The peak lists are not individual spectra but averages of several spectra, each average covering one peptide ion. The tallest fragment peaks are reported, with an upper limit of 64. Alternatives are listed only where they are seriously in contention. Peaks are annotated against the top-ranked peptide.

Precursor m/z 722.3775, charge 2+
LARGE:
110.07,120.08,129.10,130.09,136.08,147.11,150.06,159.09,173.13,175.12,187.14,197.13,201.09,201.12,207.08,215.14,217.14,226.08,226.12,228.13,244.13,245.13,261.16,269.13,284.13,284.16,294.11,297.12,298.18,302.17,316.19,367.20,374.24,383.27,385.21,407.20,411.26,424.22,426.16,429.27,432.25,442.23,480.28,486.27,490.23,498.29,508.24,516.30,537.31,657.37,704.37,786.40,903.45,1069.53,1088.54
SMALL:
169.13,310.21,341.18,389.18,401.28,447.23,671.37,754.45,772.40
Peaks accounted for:
129.10	y1-H2O
130.09	y1-NH3
147.11	y1
159.09	immonium W
244.13	y2-NH3
261.16	y2
374.24	y3
657.37	y5
772.40	y6
Candidates, best first:
1. KTDLN(+0.98)VDPWINK (confidence 0.90)
Modifications: deamidation on N5 | Intensity explained: 20% | Protein match: Cyclopropane-fatty-acyl-phospholipid synthase (cfa, P0A9H7) | Taxon: Escherichia coli

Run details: The sample was obtained from Escherichia coli. These are HCD spectra.